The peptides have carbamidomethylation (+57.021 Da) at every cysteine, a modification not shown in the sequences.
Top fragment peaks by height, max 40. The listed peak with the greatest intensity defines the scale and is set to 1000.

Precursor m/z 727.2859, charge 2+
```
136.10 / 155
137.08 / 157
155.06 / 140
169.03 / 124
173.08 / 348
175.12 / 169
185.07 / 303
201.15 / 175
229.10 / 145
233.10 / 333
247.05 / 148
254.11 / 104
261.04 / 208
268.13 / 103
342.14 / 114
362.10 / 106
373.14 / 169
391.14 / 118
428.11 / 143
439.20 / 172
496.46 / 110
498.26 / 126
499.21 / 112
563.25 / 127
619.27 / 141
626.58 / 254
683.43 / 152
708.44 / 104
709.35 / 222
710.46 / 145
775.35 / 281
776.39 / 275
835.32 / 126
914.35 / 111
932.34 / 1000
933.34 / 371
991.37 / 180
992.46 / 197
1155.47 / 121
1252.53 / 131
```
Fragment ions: 185.07 -> y1 +R[Label:13C(6)15N(4)]; 619.27 -> y5; 932.34 -> y8 +PSE; 247.05 -> b2 +MD; 391.14 -> b4 +GS; 254.11 -> y2-18; 342.14 -> y3-17; 914.35 -> y8-18; 229.10 -> b2-18; 373.14 -> b4-18; 835.32 -> y7 or b8; 933.34 -> y8 isotope
Ranking:
1) MDGSMPSEMESSR[Label:13C(6)15N(4)]: 99%
Modified residues: a heavy SILAC label on R13; Mass error: +0.9 ppm; Backbone bonds with an ion: 5 of 12; Order not fixed by the main ion series: M1-D2, G3-S4, P6-E8, M9-S12

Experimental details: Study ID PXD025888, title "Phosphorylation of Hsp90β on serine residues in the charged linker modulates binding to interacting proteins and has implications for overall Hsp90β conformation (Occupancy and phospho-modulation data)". Taxon: Homo sapiens. Measured on Orbitrap Fusion. Expect fragment mass errors of up to 0.5 m/z.